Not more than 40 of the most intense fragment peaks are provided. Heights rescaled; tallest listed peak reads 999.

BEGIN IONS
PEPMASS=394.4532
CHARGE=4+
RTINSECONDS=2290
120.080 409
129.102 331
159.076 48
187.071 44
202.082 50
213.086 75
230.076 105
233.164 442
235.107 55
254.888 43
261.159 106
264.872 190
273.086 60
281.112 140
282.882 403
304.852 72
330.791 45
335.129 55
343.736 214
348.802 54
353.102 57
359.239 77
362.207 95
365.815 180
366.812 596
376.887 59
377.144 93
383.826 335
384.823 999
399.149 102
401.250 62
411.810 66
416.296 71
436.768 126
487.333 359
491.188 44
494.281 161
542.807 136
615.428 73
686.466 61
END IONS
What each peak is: {"y3 +LRK": 416.296, "y4 +A": 487.333, "y5 +K": 615.428, "y6 +A": 686.466, "y6 2+": 343.736, "y7 2+ +D": 401.250, "y8 2+ +A": 436.768, "y9 2+ +D": 494.281, "y10 2+ +P": 542.807, "y10 3+": 362.207, "b2 +ND": 230.076, "b3 +F": 377.144, "b4 +N": 491.188, "y1-H2O": 129.102, "a2": 202.082, "internal PDAD": 399.149, "imm(F)": 120.080}
Suggested sequence: NDFNPDADAKALRK, 99%
Modifications: none | Chemical formula: C67H107N21O23 | Calculated mass: 1573.7849 Da | Matched intensity: 37% | Bonds covered: 10 of 13 | From protein: Annexin A6 (ANXA6, P08133) | Location: 361-374 | Observed mass: 1573.784 Da

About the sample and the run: Taxon: Homo sapiens. Experimental condition: material: tumor tissue; clinical group: clear cell renal cell carcinoma; extract: HLA class II peptides (Tü39 and L243 immunoprecipitation). The spectra come from peptides that were not subjected to protease digestion. MS instrument: LTQ Orbitrap | fragmentation: HCD.